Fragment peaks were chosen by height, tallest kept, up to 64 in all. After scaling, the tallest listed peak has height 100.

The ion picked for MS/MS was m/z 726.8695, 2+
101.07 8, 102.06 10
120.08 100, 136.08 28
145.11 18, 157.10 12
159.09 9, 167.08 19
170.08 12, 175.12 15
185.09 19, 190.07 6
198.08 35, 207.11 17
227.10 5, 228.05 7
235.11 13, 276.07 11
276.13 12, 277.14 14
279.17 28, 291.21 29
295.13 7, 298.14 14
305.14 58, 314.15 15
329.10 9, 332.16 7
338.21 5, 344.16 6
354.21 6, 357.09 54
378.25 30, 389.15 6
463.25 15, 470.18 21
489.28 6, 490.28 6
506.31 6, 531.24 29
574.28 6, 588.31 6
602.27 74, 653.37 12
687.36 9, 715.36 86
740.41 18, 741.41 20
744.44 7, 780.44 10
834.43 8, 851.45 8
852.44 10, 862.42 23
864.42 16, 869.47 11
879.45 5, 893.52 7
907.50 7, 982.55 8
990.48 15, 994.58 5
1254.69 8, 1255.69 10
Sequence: [iTRAQ4plex]-C[Carbamidomethyl]PEAIFQPSFL
Reliability: low, 50%
Close rivals: [iTRAQ4plex]-C[Carbamidomethyl]PEALFQPSFL, low, 50%
Measured neutral mass: 1451.724 Da
Marked peaks under the best match: 279.17 -> y2, 463.25 -> y4, 305.14 -> b1, 531.24 -> b3, 602.27 -> b4, 715.36 -> b5, 862.42 -> b6, 990.48 -> b7, 834.43 -> y7-NH3, 277.14 -> a1, 574.28 -> a4, 687.36 -> a5, 157.10 -> int PS-CO, 167.08 -> int PS-H2O, 185.09 -> int PS, 207.11 -> int SF-CO, 227.10 -> int PE, 235.11 -> int SF, 276.13 -> int FQ, 298.14 -> int PEA, 314.15 -> int PSF-H2O, 332.16 -> int PSF, 101.07 -> Imm-Q, 102.06 -> Imm-E, 120.08 -> Imm-F, 145.11 -> cleaved tag

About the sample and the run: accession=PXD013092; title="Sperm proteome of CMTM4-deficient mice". The specimen is from Mus musculus. Experimental condition: material: sperm; itraq mix: Cmtm4 knockout and wild type. Proteolysis: trypsin. For these measurements the instrument was Q Exactive.